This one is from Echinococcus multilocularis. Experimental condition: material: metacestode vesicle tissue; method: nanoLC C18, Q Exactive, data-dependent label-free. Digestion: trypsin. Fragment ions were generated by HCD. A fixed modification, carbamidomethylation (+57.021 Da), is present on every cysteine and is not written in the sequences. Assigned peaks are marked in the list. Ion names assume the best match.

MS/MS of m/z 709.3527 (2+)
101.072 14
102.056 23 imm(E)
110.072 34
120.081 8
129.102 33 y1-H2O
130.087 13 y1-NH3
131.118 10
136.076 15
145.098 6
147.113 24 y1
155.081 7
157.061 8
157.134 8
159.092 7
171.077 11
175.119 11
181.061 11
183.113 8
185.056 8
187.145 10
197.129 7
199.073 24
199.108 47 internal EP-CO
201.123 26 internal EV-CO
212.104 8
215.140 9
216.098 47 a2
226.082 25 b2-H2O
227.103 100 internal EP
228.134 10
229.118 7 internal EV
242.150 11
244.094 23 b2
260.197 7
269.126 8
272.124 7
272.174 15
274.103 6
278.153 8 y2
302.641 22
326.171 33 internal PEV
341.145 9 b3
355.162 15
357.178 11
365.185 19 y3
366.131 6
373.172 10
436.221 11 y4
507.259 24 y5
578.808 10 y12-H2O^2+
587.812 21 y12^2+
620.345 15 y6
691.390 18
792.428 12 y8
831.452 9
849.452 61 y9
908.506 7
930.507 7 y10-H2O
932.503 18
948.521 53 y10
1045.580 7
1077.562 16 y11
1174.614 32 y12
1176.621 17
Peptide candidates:
1) NEPEVGTAIAASMK (99%)
Molecular formula: C59H100N16O22S; Theoretical neutral mass: 1416.6919 Da; Error: -0.7 ppm; Explained intensity: 62%; Cleavages seen: 11 of 13; Species: Echinococcus multilocularis; Order taken from the database: N1-E2, T7-A8
Apparently also in the isolation window: GDVTITNDGATILK, charge 2, m/z 709.38; its peaks: y2 260.20, b3 272.12, b4 373.17, y8 831.45, y9 932.50